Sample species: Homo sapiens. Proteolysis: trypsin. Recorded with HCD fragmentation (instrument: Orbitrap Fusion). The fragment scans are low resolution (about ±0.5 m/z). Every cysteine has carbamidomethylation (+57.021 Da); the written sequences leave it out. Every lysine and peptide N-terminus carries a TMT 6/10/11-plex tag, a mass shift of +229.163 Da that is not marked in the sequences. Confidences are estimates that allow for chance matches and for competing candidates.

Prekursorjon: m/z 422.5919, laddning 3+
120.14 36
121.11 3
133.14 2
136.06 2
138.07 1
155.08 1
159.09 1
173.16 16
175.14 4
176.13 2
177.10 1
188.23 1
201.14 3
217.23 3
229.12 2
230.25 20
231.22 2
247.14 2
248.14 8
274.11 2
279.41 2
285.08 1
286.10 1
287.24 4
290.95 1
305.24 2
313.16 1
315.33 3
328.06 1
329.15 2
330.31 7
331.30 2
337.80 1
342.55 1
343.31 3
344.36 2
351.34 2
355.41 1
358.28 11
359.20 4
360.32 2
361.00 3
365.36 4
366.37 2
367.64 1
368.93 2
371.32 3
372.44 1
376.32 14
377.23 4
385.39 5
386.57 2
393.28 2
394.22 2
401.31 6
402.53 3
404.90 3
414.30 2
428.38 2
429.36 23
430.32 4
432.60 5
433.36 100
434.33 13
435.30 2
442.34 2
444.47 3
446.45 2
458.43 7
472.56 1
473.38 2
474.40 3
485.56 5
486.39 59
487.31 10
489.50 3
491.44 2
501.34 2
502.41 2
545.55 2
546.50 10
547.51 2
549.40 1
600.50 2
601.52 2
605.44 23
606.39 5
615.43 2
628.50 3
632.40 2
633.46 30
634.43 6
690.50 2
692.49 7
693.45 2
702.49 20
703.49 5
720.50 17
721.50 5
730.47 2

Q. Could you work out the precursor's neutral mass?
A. It comes to 1264.754 Da, via (m/z − 1.00728) × 3.

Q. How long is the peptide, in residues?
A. Its length is 9 residues.

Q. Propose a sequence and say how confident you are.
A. GAAGFSIGK (prob. 0.99)

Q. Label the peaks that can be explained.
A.
- y(1), 376.32
- y(2), 433.36
- y(3), 546.50
- b(1), 287.24
- b(2), 358.28
- b(3), 429.36
- b(4), 486.39
- b(6), 720.50
- b(6)-H2O, 702.49
- a(2), 330.31
- a(3), 401.31
- a(5), 605.44
- y(4) or b(5), 633.46
- F immonium, 120.14
- b(2) iso1, 359.20
- y(1) iso1, 377.23
- b(3) iso1, 430.32
- y(2) iso1, 434.33
- b(4) iso1, 487.31
- y(3) iso1, 547.51
- b(6)-H2O iso1, 703.49
- b(6) iso1, 721.50